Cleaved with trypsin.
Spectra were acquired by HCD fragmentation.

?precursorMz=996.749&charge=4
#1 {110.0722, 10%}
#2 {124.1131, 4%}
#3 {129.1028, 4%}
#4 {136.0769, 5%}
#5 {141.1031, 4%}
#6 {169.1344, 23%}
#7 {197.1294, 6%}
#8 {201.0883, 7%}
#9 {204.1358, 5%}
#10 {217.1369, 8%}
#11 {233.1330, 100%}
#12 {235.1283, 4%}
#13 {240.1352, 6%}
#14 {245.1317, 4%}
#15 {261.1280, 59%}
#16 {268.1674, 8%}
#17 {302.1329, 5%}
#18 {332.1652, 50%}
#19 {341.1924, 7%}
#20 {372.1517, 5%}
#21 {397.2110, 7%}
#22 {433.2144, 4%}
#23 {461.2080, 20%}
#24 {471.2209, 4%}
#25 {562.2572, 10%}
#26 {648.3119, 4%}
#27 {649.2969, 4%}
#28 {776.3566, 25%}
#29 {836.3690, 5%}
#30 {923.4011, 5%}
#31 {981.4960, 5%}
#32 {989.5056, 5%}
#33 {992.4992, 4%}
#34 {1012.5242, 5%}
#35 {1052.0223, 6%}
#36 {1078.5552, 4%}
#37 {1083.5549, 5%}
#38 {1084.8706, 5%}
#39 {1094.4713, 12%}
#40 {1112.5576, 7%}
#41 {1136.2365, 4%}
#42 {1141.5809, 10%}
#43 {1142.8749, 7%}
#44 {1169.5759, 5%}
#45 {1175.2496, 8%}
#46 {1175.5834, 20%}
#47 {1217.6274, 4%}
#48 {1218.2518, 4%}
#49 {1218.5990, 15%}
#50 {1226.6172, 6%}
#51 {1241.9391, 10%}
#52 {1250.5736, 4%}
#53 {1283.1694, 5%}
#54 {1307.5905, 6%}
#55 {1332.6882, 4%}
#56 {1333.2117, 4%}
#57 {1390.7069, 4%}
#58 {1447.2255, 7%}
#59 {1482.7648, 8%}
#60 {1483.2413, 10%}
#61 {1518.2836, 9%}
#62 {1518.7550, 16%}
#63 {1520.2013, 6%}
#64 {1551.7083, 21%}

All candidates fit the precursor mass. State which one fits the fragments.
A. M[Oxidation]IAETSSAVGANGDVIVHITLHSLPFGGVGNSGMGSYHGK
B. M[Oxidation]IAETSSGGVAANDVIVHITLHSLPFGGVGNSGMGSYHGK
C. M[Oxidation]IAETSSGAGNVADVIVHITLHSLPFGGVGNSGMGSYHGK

(B)
In terms of matched b and y ions, the counts are 25 for A, 29 for B and 25 for C.

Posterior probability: 0.99
Marked peaks:
- 233.1330: a2
- 261.1280: b2
- 332.1652: b3
- 776.3566: y16²⁺
- 1551.7083: y16
- 1175.5834: y36³⁺ M+1
- 461.2080: b4
- 1094.4713: y11
- 562.2572: b5
- 110.0722: imm(H)
- 1141.5809: y35³⁺
- 1241.9391: y38³⁺
- 1518.2836: y30²⁺
- 268.1674: b3-CH4SO
- 1175.2496: y36³⁺
- 1482.7648: y29²⁺
- 1447.2255: y28²⁺
- 201.0883: internal-AE
- 341.1924: y3
- 397.2110: b4-CH4SO
- 1112.5576: y34³⁺
- 1307.5905: y14
- 197.1294: b2-CH4SO
- 1226.6172: y24²⁺
- 1052.0223: y21²⁺
- 1083.5549: y33³⁺
- 204.1358: y2
- 1012.5242: y30³⁺
- 923.4011: y9
- 1283.1694: y25²⁺
- 372.1517: internal-AAND
- 836.3690: y8
- 136.0769: imm(Y)
- 245.1317: internal-PF
- 1250.5736: y13
- 1332.6882: y26²⁺
- 648.3119: y6
- 129.1028: y1-H2O
- 1217.6274: y24-H2O²⁺
- 649.2969: b6
- 1218.2518: y37³⁺
- 433.2144: a4
- 992.4992: parent-NH3⁴⁺